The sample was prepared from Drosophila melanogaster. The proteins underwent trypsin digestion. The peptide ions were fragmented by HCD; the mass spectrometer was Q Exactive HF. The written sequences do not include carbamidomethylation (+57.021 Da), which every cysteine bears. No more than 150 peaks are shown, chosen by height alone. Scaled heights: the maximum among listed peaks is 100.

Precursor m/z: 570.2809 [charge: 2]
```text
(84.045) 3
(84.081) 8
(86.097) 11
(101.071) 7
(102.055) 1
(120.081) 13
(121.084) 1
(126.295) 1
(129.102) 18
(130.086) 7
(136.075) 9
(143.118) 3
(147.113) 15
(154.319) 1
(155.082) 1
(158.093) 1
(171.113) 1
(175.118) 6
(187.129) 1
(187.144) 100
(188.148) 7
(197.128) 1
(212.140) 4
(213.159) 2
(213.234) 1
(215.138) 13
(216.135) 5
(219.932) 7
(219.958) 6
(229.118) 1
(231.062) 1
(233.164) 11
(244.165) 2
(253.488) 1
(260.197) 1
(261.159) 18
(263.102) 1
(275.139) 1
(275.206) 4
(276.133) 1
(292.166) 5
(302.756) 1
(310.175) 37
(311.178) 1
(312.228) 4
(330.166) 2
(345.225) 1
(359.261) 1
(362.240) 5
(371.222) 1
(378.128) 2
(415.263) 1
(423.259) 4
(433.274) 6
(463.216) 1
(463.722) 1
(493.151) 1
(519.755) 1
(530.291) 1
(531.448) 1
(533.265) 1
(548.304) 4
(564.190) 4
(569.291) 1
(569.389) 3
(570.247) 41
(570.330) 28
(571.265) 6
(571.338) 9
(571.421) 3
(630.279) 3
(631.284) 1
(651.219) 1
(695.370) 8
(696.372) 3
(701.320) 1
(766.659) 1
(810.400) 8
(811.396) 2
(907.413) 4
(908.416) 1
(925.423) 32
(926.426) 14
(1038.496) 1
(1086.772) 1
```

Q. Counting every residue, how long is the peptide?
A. 10 residues in total.

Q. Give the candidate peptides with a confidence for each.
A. TLN(deam)DFDASKK
ID confidence: 99%

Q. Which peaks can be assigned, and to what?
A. 147.11 is y1, 275.21 is y2, 362.24 is y3, 433.27 is y4, 548.30 is y5, 695.37 is y6, 810.40 is y7, 925.42 is y8, 463.22 is y8^2, 1038.50 is y9, 519.76 is y9^2, 215.14 is b2, 330.17 is b3, 129.10 is y1-18, 130.09 is y1-17, 415.26 is y4-18, 530.29 is y5-18, 907.41 is y8-18, 197.13 is b2-18, 187.14 is a2, 216.14 is int(SK), 229.12 is int(LN(deam)), 231.06 is int(N(deam)D), 263.10 is int(DF), 378.13 is int(N(deam)DF), 84.08 is K-17 immonium, 86.10 is L/I immonium, 120.08 is F immonium, 121.08 is F immonium M+1, 188.15 is a2 M+1, 463.72 is y8^2 M+1, 696.37 is y6 M+1, 811.40 is y7 M+1, 908.42 is y8-18 M+1, 926.43 is y8 M+1

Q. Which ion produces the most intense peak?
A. It is a2 at m/z 187.144: the first 2 residues (TL), charge 1+, minus CO.